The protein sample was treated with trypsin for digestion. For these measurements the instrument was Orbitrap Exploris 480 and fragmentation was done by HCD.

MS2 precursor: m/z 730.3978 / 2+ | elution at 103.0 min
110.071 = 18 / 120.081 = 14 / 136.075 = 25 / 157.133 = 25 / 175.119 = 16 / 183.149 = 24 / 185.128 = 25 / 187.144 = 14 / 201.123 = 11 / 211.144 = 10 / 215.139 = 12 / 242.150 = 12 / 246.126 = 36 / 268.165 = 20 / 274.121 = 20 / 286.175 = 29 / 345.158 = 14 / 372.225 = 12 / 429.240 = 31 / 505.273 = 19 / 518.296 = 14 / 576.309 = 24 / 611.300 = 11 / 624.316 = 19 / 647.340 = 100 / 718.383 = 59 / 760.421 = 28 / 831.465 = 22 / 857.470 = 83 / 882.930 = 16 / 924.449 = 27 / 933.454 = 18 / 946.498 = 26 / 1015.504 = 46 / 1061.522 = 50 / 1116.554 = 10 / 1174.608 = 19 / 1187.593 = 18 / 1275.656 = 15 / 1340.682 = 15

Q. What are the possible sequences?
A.
  ALTLDDLAAASGVSR 90%

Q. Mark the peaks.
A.
ion	m/z
a2	157.13
y1	175.12
b2	185.13
int LT-CO	187.14
int LT	215.14
b3-H2O	268.17
b3	286.18
y5	505.27
y6	576.31
b6-H2O	611.30
y7	647.34
y8	718.38
y9	831.47
y10	946.50
y11	1061.52
y12	1174.61
y13	1275.66
Further peaks fit a co-eluting peptide: C(+57.02)IATPDMMPLVGR (2+, m/z 730.85): b2 274.12, b3 345.16, y9 1015.50, y10 1116.55, y11 1187.59